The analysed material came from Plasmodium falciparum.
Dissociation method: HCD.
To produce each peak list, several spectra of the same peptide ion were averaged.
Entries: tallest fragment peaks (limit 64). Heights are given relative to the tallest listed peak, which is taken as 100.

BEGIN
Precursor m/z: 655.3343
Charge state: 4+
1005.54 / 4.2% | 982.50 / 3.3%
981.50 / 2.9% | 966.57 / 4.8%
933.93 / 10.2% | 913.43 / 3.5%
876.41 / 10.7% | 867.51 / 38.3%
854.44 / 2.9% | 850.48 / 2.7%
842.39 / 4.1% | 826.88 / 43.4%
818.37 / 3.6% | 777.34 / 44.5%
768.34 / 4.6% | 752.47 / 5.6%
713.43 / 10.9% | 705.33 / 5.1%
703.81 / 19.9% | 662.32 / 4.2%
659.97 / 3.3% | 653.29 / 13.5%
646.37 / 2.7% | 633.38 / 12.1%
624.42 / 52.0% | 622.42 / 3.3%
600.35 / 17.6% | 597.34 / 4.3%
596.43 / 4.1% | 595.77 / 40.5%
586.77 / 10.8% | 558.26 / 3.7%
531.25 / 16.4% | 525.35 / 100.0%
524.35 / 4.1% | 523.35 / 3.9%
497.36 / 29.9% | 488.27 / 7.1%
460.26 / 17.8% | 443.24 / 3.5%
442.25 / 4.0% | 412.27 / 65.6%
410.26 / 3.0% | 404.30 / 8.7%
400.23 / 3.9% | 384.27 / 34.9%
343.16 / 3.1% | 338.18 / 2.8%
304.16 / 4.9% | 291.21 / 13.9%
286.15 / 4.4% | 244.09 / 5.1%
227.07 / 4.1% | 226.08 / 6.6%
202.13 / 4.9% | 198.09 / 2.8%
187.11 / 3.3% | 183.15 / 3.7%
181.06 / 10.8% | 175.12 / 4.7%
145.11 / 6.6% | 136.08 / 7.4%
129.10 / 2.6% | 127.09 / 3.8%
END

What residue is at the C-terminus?
Arginine [R].

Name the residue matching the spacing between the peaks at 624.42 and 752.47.
It works out to 128.05, which fits glutamine (Q) (residue mass 128.06).

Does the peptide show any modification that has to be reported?
Yes. Present: an iTRAQ 4-plex tag on the N-terminus.

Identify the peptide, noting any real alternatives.
[+144.1021]-GPLLVQDVVFTDEMAHFDRER [almost certain, 99%]

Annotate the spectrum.
whole tag (145.11), y1 (175.12), b1 (202.13), int(QD) (244.09), y2-H2O (286.15), y2 (304.16), int(VQD) (343.16), a3 (384.27), b3 (412.27), y3-H2O (442.25), y3-NH3 (443.24), y3 (460.26), a4 (497.36), b4 (525.35), y8²⁺ (531.25), y4-NH3 (558.26), y9-H2O²⁺ (586.77), y9²⁺ (595.77), a5 (596.43), b5 (624.42), y10²⁺ (653.29), y11²⁺ (703.81), y5-NH3 (705.33), b6 (752.47), y12-H2O²⁺ (768.34), y12²⁺ (777.34), y13²⁺ (826.88), y6-NH3 (842.39), b7-NH3 (850.48), b7 (867.51), y14²⁺ (876.41), y7-NH3 (913.43), y15²⁺ (933.93), b8 (966.57)

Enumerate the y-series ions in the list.
y1, y2, y3, y8, y9, y10, y11, y12, y13, y14 and y15.